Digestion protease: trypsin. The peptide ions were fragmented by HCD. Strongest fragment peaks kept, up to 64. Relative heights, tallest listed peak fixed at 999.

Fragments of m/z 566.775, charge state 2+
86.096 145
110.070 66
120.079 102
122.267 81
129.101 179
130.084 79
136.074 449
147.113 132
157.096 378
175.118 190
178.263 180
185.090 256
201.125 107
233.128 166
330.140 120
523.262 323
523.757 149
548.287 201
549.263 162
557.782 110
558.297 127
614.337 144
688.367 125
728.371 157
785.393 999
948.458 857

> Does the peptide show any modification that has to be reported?
No modifications to list.

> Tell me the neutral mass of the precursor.
By the relation M = (m/z − 1.00728) × 2, M is 1131.535 Da.

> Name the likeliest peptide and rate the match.
SPYGNYYLR
Confidence: very strong

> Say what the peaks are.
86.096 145 immonium L/I
110.070 66 none
120.079 102 none
122.267 81 none
129.101 179 none
130.084 79 none
136.074 449 immonium Y
147.113 132 none
157.096 378 a2
175.118 190 y1
178.263 180 none
185.090 256 b2
201.125 107 none
233.128 166 none
330.140 120 b3-18
523.262 323 y8^2+
523.757 149 none
548.287 201 none
549.263 162 none
557.782 110 none
558.297 127 none
614.337 144 y4
688.367 125 none
728.371 157 y5
785.393 999 y6
948.458 857 y7